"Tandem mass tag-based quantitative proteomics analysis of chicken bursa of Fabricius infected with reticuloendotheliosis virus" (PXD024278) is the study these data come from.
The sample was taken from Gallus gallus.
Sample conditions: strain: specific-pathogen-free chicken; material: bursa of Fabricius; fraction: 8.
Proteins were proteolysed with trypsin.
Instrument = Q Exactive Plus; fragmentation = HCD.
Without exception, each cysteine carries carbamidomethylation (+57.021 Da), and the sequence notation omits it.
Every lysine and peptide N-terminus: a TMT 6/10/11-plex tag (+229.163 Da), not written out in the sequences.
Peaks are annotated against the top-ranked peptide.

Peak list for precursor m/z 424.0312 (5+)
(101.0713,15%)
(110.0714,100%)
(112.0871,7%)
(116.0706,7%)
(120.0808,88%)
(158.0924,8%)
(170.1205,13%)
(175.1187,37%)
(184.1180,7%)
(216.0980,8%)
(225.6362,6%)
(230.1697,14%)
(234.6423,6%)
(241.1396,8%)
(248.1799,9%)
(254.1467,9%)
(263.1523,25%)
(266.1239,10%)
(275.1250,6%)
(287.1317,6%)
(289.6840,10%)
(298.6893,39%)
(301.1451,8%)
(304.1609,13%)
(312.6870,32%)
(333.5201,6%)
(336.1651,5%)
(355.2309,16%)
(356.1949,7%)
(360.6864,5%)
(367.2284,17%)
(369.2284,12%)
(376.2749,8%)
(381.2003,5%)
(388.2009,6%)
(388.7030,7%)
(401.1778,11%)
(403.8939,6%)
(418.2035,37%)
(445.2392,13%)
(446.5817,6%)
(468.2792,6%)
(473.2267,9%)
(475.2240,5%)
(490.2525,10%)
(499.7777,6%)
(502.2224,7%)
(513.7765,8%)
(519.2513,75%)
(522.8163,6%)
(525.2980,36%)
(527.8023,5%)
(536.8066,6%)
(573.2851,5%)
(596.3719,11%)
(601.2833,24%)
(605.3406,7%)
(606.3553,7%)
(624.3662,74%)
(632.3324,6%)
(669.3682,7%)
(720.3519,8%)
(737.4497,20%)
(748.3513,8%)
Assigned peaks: 101.0713 = imm. Q, 110.0714 = imm. H, 112.0871 = imm. R-NH3, 120.0808 = imm. F, 158.0924 = y1-NH3+, 175.1187 = y1+, 184.1180 = b1++, 216.0980 = int TN, 225.6362 = b2-H2O++, 230.1697 = cleaved tag, 234.6423 = b2++, 254.1467 = b3-H2O++, 263.1523 = b3++, 266.1239 = int HQ, 275.1250 = int HH, 287.1317 = y2-NH3+, 304.1609 = y2+, 312.6870 = b4++, 336.1651 = int PTH, 367.2284 = b1+, 369.2284 = b5++, 381.2003 = y6-H2O++, 401.1778 = y3-NH3+, 403.8939 = b9+++, 418.2035 = y3+, 446.5817 = b10+++, 468.2792 = b2+, 473.2267 = int PTHH, 502.2224 = y4-NH3+, 519.2513 = y4+, 525.2980 = b3+, 527.8023 = b8-H2O++, 536.8066 = b8++, 596.3719 = a4+, 601.2833 = int PTHHQ, 605.3406 = b9++, 606.3553 = b4-H2O+, 624.3662 = b4+, 632.3324 = y5+, 669.3682 = b10++, 737.4497 = b5+, 748.3513 = int PTHHQF
Possible peptides:
* HTGVIPTHHQFITNER	very strong, 99%
PTMs: only the fixed ones
Calculated monoisotopic mass: 2115.1177 Da
Intensity explained: 79%
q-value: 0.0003
Protein match: Sorbin and SH3 domain containing 1 (SORBS1, A0A8V0ZRL0)
Position in protein: 753-768
Order not shown by the fragments: P6-H8